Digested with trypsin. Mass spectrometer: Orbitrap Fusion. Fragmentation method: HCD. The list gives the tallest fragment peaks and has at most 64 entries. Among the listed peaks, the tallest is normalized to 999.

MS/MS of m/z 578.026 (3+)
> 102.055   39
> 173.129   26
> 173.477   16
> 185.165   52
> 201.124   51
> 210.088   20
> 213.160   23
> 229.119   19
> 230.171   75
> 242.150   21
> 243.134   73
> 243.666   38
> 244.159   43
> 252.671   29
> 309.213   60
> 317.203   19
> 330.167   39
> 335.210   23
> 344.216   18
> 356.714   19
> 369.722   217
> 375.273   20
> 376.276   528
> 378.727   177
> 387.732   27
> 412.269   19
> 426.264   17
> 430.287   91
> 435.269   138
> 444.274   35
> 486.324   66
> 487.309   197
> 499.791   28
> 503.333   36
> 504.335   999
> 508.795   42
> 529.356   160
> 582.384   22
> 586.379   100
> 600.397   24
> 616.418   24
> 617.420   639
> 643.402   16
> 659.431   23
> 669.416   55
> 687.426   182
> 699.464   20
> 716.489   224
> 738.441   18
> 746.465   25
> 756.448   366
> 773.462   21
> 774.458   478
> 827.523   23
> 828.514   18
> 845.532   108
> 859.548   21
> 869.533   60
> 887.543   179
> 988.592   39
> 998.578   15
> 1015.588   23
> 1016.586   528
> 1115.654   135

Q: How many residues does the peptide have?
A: The peptide has 12 residues.

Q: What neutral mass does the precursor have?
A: Multiplying (m/z − 1.00728) by 3 gives a neutral mass of 1731.056 Da.

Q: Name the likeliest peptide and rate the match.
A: [+229.1629]-SIVGTSLEVIQK[+229.1629]
P(correct): 99%
Alternatives: -

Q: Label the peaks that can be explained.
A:
- y1, 376.276
- y2, 504.335
- y2 2+, 252.671
- y3, 617.420
- y3 2+, 309.213
- y4, 716.489
- y5, 845.532
- b1, 317.203
- b2, 430.287
- b3, 529.356
- b4, 586.379
- b5, 687.426
- b6, 774.458
- b7, 887.543
- b8, 1016.586
- b9, 1115.654
- y2-H2O, 486.324
- y2-NH3, 487.309
- y2-NH3 2+, 244.159
- y3-NH3, 600.397
- y4-NH3, 699.464
- y5-H2O, 827.523
- b5-H2O, 669.416
- b6-H2O, 756.448
- b7-H2O, 869.533
- b8-H2O, 998.578
- a5, 659.431
- a6, 746.465
- a7, 859.548
- a8, 988.592
- internal SL-CO, 173.129
- internal IV-CO, 185.165
- internal SL, 201.124
- internal IV, 213.160
- internal EV, 229.119
- internal IQ, 242.150
- internal LE, 243.134
- internal SLE, 330.167
- Imm-E, 102.055
- intact tag, 230.171

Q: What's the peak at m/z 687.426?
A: At m/z 687.426 the ion is b5, which denotes the first 5 residues (SIVGT), charge 1+.

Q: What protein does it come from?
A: Large ribosomal subunit protein eL24-related N-terminal domain-containing protein (CHLRE_09g391097v5, A0A2K3DE61), residues 108 to 119.

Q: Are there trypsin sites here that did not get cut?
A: Missed sites: 0.

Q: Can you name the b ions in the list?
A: b1, b2, b3, b4, b5, b6, b7, b8 and b9.